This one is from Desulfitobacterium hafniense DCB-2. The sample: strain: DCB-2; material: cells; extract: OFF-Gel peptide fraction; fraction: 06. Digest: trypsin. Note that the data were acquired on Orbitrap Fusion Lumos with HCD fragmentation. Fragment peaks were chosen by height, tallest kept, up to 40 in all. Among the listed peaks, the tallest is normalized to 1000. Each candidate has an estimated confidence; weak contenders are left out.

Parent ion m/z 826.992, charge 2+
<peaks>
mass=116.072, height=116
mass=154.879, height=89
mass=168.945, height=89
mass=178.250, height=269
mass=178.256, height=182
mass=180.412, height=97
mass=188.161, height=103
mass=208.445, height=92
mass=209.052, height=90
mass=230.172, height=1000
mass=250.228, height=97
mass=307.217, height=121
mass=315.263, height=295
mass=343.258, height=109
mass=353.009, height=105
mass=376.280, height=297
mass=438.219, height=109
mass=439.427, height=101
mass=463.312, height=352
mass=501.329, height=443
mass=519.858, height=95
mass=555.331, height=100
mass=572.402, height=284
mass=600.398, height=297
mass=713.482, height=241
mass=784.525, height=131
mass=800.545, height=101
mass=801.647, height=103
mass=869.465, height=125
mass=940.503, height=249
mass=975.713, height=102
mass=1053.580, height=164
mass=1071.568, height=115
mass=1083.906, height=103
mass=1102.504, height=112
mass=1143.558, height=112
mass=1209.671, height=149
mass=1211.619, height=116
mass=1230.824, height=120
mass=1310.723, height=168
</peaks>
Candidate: (tmt)-ITGVIAYQDSK(tmt), very high, 99%
Modifications: a TMT 6/10/11-plex tag on the N-terminus and a TMT 6/10/11-plex tag on K11; Formula: C69[13C]8H127N15[15N]2O22; Calculated monoisotopic mass: 1651.9551 Da; Matched intensity: 60%; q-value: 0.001; Taxon: Desulfitobacterium hafniense; Precursor neutral mass: 1651.969 Da
Matched peaks:
tag ion 230.172
a1 315.263
b1 343.258
y1 376.280
y2 463.312
b3 501.329
a4 572.402
b4 600.398
b5 713.482
b6 784.525
y5 869.465
y6 940.503
y7 1053.580
y9 1209.671
y10 1310.723